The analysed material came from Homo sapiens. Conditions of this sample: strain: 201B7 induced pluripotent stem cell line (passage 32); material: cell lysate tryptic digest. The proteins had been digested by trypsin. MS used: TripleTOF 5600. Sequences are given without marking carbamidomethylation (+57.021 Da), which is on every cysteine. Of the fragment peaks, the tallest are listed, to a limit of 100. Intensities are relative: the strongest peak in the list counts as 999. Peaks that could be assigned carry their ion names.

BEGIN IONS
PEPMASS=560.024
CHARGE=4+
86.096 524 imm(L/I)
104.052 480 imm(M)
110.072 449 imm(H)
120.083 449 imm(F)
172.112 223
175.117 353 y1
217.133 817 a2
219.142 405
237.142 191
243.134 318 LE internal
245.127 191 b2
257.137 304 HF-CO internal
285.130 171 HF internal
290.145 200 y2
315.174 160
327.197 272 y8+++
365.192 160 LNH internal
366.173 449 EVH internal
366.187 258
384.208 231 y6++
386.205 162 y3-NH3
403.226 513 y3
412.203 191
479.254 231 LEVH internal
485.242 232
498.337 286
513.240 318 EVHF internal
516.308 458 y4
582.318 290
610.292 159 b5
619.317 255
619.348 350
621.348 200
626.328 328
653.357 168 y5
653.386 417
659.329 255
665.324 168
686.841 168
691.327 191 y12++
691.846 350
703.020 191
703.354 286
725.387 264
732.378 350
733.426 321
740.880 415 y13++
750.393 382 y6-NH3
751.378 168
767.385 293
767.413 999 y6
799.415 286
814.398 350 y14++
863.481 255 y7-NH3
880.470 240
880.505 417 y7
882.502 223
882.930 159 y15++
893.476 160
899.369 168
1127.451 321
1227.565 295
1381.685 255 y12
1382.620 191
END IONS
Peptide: MLEVHFVGDDDVLNHILDR - firm, 99%
Molecular formula: C98H153N27O31S
Calculated monoisotopic mass: 2236.0947 Da
Explained intensity: 56%
Bond coverage: 13 of 18
Protein match: Origin recognition complex subunit 2 (ORC2, Q13416)
Taxon: Homo sapiens
Measured neutral mass: 2236.067 Da
Residues the ladder does not order: M1-L2, E3-V4, G8-D11